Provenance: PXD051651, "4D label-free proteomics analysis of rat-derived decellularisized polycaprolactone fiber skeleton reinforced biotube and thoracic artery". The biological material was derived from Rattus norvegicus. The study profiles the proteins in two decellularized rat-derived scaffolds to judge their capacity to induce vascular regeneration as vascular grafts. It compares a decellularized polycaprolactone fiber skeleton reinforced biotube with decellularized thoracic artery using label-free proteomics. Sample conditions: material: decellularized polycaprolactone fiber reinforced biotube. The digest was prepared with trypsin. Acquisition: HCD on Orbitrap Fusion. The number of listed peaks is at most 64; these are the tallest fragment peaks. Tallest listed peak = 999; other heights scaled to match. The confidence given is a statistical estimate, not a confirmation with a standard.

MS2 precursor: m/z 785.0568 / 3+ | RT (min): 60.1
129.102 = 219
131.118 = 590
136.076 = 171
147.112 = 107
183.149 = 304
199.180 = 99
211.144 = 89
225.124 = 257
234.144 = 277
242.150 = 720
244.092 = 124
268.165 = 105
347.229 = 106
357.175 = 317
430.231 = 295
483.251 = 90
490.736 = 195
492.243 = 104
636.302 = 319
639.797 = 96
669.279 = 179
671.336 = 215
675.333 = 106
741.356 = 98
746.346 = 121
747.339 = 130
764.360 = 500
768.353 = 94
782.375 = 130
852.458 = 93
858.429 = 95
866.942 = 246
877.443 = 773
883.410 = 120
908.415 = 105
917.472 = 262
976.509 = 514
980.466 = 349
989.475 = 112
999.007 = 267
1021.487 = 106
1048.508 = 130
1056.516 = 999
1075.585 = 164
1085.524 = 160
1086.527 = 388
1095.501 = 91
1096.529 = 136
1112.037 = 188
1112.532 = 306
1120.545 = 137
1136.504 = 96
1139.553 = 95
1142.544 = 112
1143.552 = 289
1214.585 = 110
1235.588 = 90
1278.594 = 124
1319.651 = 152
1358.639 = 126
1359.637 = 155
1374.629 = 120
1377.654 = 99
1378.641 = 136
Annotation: 129.102 = y1-H2O, 136.076 = imm Y, 147.112 = y1, 225.124 = b2-NH3, 234.144 = y2, 242.150 = b2, 244.092 = internal QD, 347.229 = y3, 357.175 = b3, 636.302 = y5, 639.797 = b11^2, 746.346 = y6-H2O, 747.339 = y6-NH3, 764.360 = y6, 858.429 = y15-NH3^2, 866.942 = y15^2, 877.443 = y7, 917.472 = y16^2, 976.509 = y8, 999.007 = y17^2, 1056.516 = y18^2, 1075.585 = y9, 1095.501 = b19-NH3^2, 1112.037 = y19-NH3^2, 1112.532 = y19-NH3^2 13C, 1120.545 = y19^2, 1278.594 = b11, 1319.651 = y11, 1359.637 = b12-H2O, 1377.654 = b12
Call: LQDYTGVEKDEVVLQC(cam)EISK (prob. 99%)
Calculated monoisotopic mass: 2352.1519 Da; Explained intensity: 59%; Bonds covered: 14 of 19; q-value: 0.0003; Measured neutral mass: 2352.149 Da; Residues the ladder does not order: G6-K9, D10-E11, C16-E17